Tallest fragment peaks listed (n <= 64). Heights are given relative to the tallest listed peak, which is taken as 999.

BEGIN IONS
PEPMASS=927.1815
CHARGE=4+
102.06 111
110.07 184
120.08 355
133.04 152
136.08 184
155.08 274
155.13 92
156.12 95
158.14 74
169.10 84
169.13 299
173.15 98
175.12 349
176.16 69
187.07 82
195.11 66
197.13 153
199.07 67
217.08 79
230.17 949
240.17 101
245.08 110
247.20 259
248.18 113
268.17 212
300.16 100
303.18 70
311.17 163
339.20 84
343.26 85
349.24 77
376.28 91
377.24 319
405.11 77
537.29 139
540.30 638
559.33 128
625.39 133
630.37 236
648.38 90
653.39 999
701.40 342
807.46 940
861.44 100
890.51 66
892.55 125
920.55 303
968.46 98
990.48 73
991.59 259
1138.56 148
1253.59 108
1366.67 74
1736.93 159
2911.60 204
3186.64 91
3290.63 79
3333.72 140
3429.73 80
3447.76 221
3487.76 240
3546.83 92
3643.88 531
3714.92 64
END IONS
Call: [TMT6plex]-LSEAAC[Carbamidomethyl]EDEDSASEGLGELFLDGLSTENPHGAR (0.90)
Elemental formula: C151[13C]4H242N41[15N]O61S
Monoisotopic mass: 3704.6951 Da
Error: +0.5 ppm
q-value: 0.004
Measured neutral mass: 3704.697 Da
Peak annotations:
  175.12 y1
  303.18 y3
  537.29 y5
  968.46 y9
  1138.56 y11
  1253.59 y12
  1366.67 y13
  343.26 b1
  559.33 b3
  630.37 b4
  701.40 b5
  861.44 b6
  990.48 b7
  102.06 imm. E
  110.07 imm. H
  120.08 imm. F
  133.04 imm. C(cam)
  230.17 cleaved tag

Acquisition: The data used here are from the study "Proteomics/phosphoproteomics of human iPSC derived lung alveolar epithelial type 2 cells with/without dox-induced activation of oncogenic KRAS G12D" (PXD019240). Sample organism: Homo sapiens. Sample details: strain: iPSC line with NKX2-1 GFP and SFTPC tdTomato reporters; material: iPSC-derived alveolar epithelial type 2 cells; genotype: doxycycline-inducible KRAS G12D in AAVS1; extract: whole proteome; tmt mix: doxycycline vs vehicle. Proteins were proteolysed with trypsin. What were the spectra measured on? Q Exactive HF-X. Processing: isotope clusters collapsed and converted to charge 1; other peaks left as measured.